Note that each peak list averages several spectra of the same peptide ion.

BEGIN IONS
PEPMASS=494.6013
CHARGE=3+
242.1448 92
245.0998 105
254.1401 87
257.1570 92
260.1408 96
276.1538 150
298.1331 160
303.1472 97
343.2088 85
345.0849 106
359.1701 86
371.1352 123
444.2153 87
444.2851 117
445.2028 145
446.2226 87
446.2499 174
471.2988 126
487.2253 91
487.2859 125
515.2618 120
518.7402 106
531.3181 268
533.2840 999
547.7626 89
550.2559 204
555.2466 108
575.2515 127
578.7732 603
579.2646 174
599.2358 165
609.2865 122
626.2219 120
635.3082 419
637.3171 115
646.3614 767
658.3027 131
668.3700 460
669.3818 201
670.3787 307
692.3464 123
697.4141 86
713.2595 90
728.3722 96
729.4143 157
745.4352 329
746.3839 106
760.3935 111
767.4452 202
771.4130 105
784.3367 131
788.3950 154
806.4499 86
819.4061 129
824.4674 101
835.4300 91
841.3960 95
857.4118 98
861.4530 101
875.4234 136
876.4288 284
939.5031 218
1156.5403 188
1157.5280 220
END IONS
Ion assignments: y4 444.2851, y5 +S 531.3181, y6 +H 668.3700, y7 +V 767.4452, y8 +G 824.4674, y9 +D 939.5031, y10++ +C[Carbamidomethyl] 550.2559, y11 +G 1156.5403, y11++ 578.7732, y12++ +I 635.3082, b6 658.3027, y5-H2O++ 257.1570, y8-H2O 806.4499, internal LIGC[Carbamidomethyl] 444.2153, y6 isotope 669.3818, y11 isotope 1157.5280
Proposed peptide: VLIGC[Carbamidomethyl]DGVHSVVAR [0.99]
PTMs: carbamidomethylation on C5 | Calculated mass: 1480.7820 Da | Intensity explained: 32% | Order taken from the database: V1-L2, V11-R14

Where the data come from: The material is from Zea mays. Fragmentation was carried out by CID.